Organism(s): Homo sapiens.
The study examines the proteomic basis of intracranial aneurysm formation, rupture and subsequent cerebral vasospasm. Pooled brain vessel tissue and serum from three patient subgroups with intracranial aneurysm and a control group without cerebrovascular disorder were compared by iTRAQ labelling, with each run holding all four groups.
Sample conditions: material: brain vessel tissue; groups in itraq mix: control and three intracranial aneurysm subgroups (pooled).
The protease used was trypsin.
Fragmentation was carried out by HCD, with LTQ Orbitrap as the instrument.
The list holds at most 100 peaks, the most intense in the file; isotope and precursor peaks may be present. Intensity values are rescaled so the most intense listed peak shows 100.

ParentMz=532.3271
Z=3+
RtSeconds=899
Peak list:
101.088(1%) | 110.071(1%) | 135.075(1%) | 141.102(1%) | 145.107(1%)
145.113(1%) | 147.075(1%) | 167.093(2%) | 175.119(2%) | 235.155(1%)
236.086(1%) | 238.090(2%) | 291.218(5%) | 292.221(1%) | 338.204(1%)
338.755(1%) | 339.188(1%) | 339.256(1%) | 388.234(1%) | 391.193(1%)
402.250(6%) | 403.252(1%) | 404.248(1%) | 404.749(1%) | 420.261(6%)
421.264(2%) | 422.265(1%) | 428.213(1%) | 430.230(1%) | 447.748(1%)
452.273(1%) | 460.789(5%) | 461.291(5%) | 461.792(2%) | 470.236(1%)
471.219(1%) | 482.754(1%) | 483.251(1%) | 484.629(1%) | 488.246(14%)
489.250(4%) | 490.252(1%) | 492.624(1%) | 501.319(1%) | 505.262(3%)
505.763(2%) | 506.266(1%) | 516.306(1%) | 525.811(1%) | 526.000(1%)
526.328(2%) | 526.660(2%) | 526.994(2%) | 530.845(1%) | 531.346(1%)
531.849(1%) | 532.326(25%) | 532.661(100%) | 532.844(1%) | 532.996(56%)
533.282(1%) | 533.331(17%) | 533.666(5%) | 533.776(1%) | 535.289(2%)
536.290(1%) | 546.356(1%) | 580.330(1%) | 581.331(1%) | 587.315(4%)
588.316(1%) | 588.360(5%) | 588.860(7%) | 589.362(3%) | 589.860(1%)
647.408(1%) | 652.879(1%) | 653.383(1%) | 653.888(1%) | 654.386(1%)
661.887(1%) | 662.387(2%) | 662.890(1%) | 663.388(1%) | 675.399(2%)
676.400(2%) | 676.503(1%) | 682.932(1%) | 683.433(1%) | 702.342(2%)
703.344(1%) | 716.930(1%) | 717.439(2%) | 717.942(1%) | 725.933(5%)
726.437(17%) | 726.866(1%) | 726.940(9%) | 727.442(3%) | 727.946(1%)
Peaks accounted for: y1 291.218, y1+i 292.221, b3^2 338.204, y2-H2O 402.250, y2-H2O+i 403.252, y4^2 404.248, y4^2+i 404.749, y2 420.261, y2+i 421.264, y2+2i 422.265, y5-NH3^2 452.273, y5^2 460.789, y5^2+i 461.291, y5^2+2i 461.792, internal-IK[iTRAQ4plex]D 501.319, y6-H2O^2 516.306, parent-H2O^3 526.328, parent-H2O^3+i 526.660, parent-H2O^3+2i 526.994, parent^3 532.326, y3 535.289, y3+i 536.290, b2 546.356, b6^2 588.360, b6^2+i 588.860, b6^2+2i 589.362, b6^2+3i 589.860, a3 647.408, b7^2 652.879, b3 675.399, b3+i 676.400
Match: [iTRAQ4plex]-K[iTRAQ4plex]EEIK[iTRAQ4plex]DEK[iTRAQ4plex] (0.90)
Modified residues: an iTRAQ 4-plex tag on the N-terminus, an iTRAQ 4-plex tag on K1, an iTRAQ 4-plex tag on K5 and an iTRAQ 4-plex tag on K8
Chemical formula: C59[13C]12H123N15[15N]4O21
Calculated mass: 1593.9425 Da
Precursor mass error: +10.6 ppm
Share of listed intensity explained: 24%
Source protein: Caldesmon (CALD1, Q05682)
Location: 460-467
Protein's organism: Homo sapiens
Observed mass: 1593.959 Da
Order not shown by the fragments: K1-E2